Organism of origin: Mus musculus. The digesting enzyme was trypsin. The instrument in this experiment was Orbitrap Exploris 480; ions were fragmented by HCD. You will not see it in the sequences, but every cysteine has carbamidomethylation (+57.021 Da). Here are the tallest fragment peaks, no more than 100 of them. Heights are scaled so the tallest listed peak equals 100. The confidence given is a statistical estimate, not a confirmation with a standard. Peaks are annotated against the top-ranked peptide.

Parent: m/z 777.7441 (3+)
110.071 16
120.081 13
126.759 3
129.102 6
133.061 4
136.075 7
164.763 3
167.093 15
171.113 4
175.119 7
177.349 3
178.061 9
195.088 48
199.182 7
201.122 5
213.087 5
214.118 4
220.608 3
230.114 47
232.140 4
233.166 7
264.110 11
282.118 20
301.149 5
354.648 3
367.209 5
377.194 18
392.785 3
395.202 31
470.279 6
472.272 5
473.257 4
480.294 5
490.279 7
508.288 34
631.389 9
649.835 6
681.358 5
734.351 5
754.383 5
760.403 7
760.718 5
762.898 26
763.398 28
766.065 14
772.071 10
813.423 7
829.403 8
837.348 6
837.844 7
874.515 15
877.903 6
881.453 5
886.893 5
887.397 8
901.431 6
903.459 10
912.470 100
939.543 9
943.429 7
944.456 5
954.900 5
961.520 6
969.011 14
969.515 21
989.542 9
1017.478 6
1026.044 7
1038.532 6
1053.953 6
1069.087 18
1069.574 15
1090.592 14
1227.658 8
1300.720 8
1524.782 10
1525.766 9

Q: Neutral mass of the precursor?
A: From (m/z − 1.00728) × 3 we get 2330.210 Da.

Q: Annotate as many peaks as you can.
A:
m/z 110.071: imm(H)
m/z 120.081: imm(F)
m/z 167.093: a2
m/z 175.119: y1
m/z 195.088: b2
m/z 201.122: SL internal
m/z 264.110: b3-H2O
m/z 282.118: b3
m/z 367.209: a4
m/z 377.194: b4-H2O
m/z 395.202: b4
m/z 480.294: a5
m/z 490.279: b5-H2O
m/z 508.288: b5
m/z 631.389: y5
m/z 754.383: y14-NH3(2+)
m/z 762.898: y14(2+)
m/z 763.398: y14(2+) iso1
m/z 772.071: precursor-NH3(3+)
m/z 813.423: y15(2+)
m/z 874.515: y8
m/z 903.459: y17-H2O(2+)
m/z 912.470: y17(2+)
m/z 969.011: y18(2+)
m/z 969.515: y18(2+) iso1
m/z 989.542: y9
m/z 1090.592: y10
m/z 1227.658: y11
m/z 1524.782: y14

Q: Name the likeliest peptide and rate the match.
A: GHSLLPTTPEAHTDGSVPVFIR
Confidence: secure
Competing matches: none found

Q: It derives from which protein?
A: Malonate--CoA ligase ACSF3, mitochondrial (Acsf3, Q3URE1), residues 28 to 49.

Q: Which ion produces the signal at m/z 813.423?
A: Ion: y15(2+). m/z: 813.423. Corresponds to the last 15 residues (TPEAHTDGSVPVFIR), charge 2+.

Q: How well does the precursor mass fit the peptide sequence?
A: Using the theoretical m/z of 777.7412, one obtains an error of +3.7 ppm.